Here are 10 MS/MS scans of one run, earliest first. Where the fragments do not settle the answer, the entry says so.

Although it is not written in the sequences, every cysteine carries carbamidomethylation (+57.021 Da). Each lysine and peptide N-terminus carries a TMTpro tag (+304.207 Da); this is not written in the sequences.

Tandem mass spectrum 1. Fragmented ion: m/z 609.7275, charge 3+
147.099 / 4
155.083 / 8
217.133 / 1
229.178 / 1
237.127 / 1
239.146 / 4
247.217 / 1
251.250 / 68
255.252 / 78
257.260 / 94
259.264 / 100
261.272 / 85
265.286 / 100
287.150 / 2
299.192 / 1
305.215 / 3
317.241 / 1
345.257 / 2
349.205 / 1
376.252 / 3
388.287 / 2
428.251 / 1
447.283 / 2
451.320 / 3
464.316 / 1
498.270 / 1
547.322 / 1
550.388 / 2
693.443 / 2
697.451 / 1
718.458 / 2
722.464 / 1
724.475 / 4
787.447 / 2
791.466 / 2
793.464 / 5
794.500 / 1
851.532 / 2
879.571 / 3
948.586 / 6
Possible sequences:
1. AAKPGPFVK (90%)
Modifications: only the fixed ones | Molecular formula: C68[13C]21H146N14[15N]6O19 | Explained intensity: 4% | Residues whose order the peaks leave open: none
Matched peaks: tag ion (305.215) | b1 (376.252) | b2 (447.283) | y1 (451.320) | y2 (550.388) | y3 (697.451) | y4 (794.500) | y5 (851.532) | y6 (948.586)

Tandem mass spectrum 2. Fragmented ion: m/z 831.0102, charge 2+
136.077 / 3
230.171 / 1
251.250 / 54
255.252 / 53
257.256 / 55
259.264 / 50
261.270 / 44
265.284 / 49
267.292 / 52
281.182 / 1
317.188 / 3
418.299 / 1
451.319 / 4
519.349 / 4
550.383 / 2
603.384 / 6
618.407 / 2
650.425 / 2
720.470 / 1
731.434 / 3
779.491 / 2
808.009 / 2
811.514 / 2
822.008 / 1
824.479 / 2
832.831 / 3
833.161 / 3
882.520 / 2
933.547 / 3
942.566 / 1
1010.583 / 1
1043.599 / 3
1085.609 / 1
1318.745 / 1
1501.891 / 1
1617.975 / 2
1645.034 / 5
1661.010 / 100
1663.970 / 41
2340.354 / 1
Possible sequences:
1. TIVTYQTVK (90%)
Modifications: only the fixed ones | Molecular formula: C64[13C]14H131N13[15N]4O21 | Explained intensity: 22% | Residues whose order the peaks leave open: T1-I2
Matched peaks: Y immonium (136.077) | y1 (451.319) | b2 (519.349) | y2 (550.383) | b3 (618.407) | y4 (779.491) | prec-H2O++ (822.008) | b5 (882.520) | y5 (942.566) | b6 (1010.583) | y6 (1043.599) | prec (1661.010)

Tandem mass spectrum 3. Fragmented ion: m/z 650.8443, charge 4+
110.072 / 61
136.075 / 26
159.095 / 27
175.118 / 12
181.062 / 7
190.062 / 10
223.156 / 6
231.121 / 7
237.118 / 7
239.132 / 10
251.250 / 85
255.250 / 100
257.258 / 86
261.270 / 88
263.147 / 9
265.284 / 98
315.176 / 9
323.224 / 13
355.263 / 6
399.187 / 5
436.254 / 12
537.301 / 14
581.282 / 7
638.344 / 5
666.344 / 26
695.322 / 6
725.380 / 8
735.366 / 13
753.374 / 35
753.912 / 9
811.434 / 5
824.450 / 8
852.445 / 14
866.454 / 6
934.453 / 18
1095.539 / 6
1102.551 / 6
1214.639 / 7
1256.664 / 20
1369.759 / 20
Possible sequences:
1. TMTDQAFVTLTTNDAYAK with an M+1 precursor (55%)
Matched peaks: Y immonium (136.075) | y5++ (436.254) | b2 (537.301) | b3 (638.344) | a4 (725.380) | b4-H2O (735.366) | b4 (753.374) | y12++ (824.450) | b6-H2O (934.453)

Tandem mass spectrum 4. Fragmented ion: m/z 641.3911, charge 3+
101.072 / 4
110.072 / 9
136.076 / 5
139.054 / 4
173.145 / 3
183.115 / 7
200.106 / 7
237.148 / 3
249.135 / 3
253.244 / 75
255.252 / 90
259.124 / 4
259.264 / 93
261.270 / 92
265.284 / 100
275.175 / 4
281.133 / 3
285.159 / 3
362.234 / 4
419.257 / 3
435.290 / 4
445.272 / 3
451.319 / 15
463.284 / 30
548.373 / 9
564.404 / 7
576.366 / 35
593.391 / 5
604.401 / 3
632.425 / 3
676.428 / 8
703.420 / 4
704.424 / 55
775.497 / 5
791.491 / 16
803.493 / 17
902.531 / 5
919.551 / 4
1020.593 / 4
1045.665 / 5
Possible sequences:
1. GTIQVVTQGT[Dehydrated]SLK (55%)
2. GTIQVVTQGTS[Dehydrated]LK (35%)
The doubt is over which residue is modified.
Matched peaks for the first candidate: Q immonium (101.072) | b1 (362.234) | a2 (435.290) | b2-H2O (445.272) | y1 (451.319) | b2 (463.284) | a3 (548.373) | y2 (564.404) | b3 (576.366) | a4 (676.428) | b4 (704.424) | a5 (775.497) | y5 (791.491) | b5 (803.493) | y6-NH3 (902.531) | y6 (919.551) | y7 (1020.593)

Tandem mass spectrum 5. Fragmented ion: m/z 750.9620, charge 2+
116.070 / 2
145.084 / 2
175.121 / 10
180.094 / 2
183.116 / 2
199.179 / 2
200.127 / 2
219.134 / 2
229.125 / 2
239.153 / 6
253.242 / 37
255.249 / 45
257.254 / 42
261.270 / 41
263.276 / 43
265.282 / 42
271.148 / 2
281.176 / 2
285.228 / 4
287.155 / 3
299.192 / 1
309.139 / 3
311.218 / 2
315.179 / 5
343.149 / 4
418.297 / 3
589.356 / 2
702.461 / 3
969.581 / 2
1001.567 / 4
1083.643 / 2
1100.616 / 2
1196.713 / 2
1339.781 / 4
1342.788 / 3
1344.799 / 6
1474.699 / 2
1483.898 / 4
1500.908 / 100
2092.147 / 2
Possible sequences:
1. NIGLQNGVLLR (50%)
Matched peaks: y1 (175.121) | b3 (589.356) | y9 (969.581) | b7 (1001.567) | b9-NH3 (1196.713)

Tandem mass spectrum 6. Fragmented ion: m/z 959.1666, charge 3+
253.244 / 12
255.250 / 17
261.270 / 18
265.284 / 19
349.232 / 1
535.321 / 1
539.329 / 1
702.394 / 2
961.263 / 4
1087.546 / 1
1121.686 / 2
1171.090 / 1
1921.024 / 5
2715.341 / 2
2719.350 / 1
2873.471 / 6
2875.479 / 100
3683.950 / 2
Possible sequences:
1. MVPGKPMCVESFSDYPPLGR (60%)
Matched peaks: b2 (535.321) | y5 (539.329) | y6 (702.394) | b14++ (1087.546) | b5 (1121.686) | y18++ (1171.090) | prec (2875.479)

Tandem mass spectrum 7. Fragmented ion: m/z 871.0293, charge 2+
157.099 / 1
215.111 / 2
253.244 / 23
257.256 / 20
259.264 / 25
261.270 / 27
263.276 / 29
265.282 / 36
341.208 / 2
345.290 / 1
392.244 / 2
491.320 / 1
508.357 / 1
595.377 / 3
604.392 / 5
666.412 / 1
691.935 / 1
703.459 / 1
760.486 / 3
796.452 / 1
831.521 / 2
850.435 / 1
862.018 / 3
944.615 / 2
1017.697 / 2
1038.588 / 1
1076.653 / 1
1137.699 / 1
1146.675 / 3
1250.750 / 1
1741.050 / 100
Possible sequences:
1. SVIVGALMASGK (90%)
Modifications: only the fixed ones | Molecular formula: C65[13C]14H139N15[15N]4O21S | Explained intensity: 42% | Residues whose order the peaks leave open: S10-K12
Matched peaks: b1 (392.244) | b2 (491.320) | y3 (595.377) | b3 (604.392) | y4 (666.412) | b4 (703.459) | b5 (760.486) | b6 (831.521) | prec-H2O++ (862.018) | b7 (944.615) | y8 (1038.588) | b9 (1146.675) | y10 (1250.750) | prec (1741.050)

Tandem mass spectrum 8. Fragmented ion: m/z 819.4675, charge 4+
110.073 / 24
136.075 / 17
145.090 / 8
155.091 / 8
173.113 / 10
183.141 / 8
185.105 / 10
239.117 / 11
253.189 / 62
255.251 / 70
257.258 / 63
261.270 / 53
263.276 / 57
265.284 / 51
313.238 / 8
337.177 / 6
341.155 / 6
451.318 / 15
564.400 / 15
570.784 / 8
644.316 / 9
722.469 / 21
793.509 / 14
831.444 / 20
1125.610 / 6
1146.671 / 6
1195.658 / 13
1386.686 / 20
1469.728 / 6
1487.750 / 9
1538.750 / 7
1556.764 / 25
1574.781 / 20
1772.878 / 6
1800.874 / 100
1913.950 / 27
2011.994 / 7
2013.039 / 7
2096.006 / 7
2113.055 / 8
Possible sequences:
1. DANPETHAFVTSPEIVTALAIAGTLK (90%)
Modifications: only the fixed ones | Molecular formula: C135[13C]14H242N32[15N]4O45 | Explained intensity: 38% | Residues whose order the peaks leave open: D1-A8, P13-E14, T17-I21, G23-T24
Matched peaks: H immonium (110.073) | y1 (451.318) | y2 (564.400) | b8++ (570.784) | b9++ (644.316) | y4 (722.469) | y5 (793.509) | b10 (1386.686) | b11-H2O (1469.728) | b11 (1487.750) | b12-H2O (1556.764) | b12 (1574.781) | a14 (1772.878) | b14 (1800.874) | b15 (1913.950) | b16 (2013.039)

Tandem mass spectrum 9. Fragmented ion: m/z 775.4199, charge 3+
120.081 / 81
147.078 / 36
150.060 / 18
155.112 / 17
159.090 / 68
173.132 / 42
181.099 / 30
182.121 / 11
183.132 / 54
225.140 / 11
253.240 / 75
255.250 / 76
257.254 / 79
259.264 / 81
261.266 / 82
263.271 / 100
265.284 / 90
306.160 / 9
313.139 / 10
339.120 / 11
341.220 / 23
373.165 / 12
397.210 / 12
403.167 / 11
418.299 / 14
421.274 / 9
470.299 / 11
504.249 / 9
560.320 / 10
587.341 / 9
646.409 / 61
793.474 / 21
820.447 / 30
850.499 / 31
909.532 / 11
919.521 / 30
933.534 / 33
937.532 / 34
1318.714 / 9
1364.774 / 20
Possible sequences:
1. LLDFGSLSNLQVTQPTVGM (90%)
Modifications: only the fixed ones | Molecular formula: C97[13C]7H171N23[15N]2O32S | Explained intensity: 26% | Residues whose order the peaks leave open: L2-D3, L7-L10, Q11-Q14, P15-G18
Matched peaks: F immonium (120.081) | y1 (150.060) | int LQV (341.220) | b1 (418.299) | y5 (504.249) | b3 (646.409) | b4 (793.474) | b5 (850.499) | a6 (909.532) | b6-H2O (919.521) | b6 (937.532) | b10 (1364.774)

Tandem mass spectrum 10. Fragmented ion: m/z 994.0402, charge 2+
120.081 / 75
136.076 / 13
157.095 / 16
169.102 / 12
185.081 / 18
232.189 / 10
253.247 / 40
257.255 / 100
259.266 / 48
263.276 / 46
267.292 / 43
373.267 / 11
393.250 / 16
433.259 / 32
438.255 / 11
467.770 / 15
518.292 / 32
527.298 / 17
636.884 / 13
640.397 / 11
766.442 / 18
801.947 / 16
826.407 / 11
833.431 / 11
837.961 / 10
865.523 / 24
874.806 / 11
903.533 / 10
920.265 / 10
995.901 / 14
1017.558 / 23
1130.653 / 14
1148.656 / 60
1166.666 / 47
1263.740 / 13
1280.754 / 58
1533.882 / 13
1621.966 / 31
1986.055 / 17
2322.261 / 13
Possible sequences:
1. SLNFVSTLLQITMSE (70%)
Matched peaks: F immonium (120.081) | b4 (766.442) | b5 (865.523) | b8-H2O (1148.656) | b8 (1166.666) | b12 (1621.966)

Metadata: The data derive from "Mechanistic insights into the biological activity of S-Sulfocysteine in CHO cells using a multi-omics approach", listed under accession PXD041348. Sample origin: Cricetulus griseus. Recorded for this sample: run type: fraction series; strain: CHO-K1 GS; material: cells; extract: tryptic peptides, high pH reversed-phase fraction; fraction: fraction 4. Enzyme used for proteolysis: trypsin. Spectra were acquired on timsTOF Pro.